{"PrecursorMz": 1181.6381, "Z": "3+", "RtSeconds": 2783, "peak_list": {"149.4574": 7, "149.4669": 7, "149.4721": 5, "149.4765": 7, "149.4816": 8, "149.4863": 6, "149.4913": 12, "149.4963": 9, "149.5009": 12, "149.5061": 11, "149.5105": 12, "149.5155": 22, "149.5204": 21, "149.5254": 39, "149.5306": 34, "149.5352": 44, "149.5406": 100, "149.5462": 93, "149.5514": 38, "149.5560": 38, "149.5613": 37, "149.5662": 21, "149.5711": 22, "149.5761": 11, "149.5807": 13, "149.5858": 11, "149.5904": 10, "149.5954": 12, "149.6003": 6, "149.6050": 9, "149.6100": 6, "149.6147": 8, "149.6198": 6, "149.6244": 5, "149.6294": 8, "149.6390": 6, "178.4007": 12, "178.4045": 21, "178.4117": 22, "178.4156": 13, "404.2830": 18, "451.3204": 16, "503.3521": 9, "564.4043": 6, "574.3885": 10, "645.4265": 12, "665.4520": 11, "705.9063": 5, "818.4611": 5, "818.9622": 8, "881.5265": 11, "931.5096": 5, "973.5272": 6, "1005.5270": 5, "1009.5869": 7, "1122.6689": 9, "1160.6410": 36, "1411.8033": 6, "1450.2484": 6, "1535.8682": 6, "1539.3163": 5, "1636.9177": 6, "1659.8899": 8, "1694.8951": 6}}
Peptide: (tmtpro)-VVAAPQRPGTEPQPEM(ox)PDTVLQSETLK(tmtpro)
Reliability: 90%
Mods: a TMTpro tag on the N-terminus, oxidation on M16 and a TMTpro tag on K27
Molecular formula: C142[13C]14H258N36[15N]4O50S
Backbone bonds with an ion: 13 of 26
Organism: Homo sapiens
Order taken from the database: P5-E11, P12-Q13, P14-E15, M16-V20, S23-E24
Peak assignments: b1 (404.2830), y1 (451.3204), b4 (645.4265), y5 (881.5265), y3 (665.4520), b3 (574.3885), y7 (1122.6689), b2 (503.3521), b13^2+i (818.9622), y6 (1009.5869), y2 (564.4043), b13^2 (818.4611), b11^2 (705.9063), b15^2 (931.5096)

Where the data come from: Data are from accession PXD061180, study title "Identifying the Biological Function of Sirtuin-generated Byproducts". Sample source (organism): Homo sapiens. Conditions of this sample: strain: HCT116; material: cell lysate; extract: soluble fraction after 48-58 °C heat gradient; multiplexed treatments: water control, O-acetyl-ADP-ribose, ADP-ribose, nicotinamide, NAD, AMP (1 mM each). Enzymatic digestion was performed using trypsin. Setup: Orbitrap Fusion Lumos, HCD.